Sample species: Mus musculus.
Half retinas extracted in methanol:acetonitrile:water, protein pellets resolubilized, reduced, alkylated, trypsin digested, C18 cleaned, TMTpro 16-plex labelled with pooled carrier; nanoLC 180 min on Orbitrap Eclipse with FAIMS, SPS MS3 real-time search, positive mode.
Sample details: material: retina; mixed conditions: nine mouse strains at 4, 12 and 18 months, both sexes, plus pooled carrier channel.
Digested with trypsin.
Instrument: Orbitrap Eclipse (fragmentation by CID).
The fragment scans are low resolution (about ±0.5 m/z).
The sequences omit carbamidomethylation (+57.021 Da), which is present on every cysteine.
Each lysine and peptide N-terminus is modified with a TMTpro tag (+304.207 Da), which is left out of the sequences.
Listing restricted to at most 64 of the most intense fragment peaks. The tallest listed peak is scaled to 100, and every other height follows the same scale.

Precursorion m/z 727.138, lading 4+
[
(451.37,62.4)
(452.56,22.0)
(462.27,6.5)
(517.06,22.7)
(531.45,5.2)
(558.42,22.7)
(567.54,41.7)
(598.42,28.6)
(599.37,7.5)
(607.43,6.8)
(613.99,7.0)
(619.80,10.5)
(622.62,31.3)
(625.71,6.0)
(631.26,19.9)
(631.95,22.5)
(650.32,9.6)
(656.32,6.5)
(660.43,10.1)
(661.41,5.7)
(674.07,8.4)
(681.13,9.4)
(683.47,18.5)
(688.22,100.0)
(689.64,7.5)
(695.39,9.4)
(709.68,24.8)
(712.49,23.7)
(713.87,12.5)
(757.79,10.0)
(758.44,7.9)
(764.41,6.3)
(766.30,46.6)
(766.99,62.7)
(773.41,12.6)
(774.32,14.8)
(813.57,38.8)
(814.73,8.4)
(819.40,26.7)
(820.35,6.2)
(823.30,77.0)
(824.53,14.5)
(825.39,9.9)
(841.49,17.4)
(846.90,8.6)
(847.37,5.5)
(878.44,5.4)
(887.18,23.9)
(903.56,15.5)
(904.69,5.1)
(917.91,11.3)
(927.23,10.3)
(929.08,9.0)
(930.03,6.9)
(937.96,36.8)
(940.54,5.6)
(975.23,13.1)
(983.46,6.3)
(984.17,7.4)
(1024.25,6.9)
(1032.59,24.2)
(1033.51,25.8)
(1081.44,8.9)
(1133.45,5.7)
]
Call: LLENEETQINGFCIVENFK, very strong
Modifications: only the fixed ones
Formula: C117[13C]14H207N27[15N]4O40S
Calculated mass: 2904.5188 Da
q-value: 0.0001
Protein match: Retinaldehyde-binding protein 1 (Rlbp1, Q9Z275)
Residues: 187-205
Taxon: Mus musculus
Neutral mass: 2904.523 Da
Order not shown by the fragments: L1-L2, N4-E5
Peak assignments: b9²⁺ (688.22), y11²⁺ (823.30), y1 (451.37), y10²⁺ (766.30), b7²⁺ (567.54), y13²⁺ (937.96), y2 (598.42), y9²⁺ (709.68), b6 (1032.59), y12²⁺ (887.18), y3 (712.49), y1 13C (452.56), y4 (841.49), b5 (903.56), b11²⁺ (773.41), b13²⁺ (927.23), b3 (660.43), y8²⁺ (681.13), y3-NH3 (695.39), b12²⁺ (846.90), y2 13C (599.37), b15-H2O²⁺ (1024.25), y7²⁺ (607.43), b11-H2O²⁺ (764.41), b14²⁺ (983.46), b3 13C (661.41), y5 (940.54), b2 (531.45), b5 13C (904.69)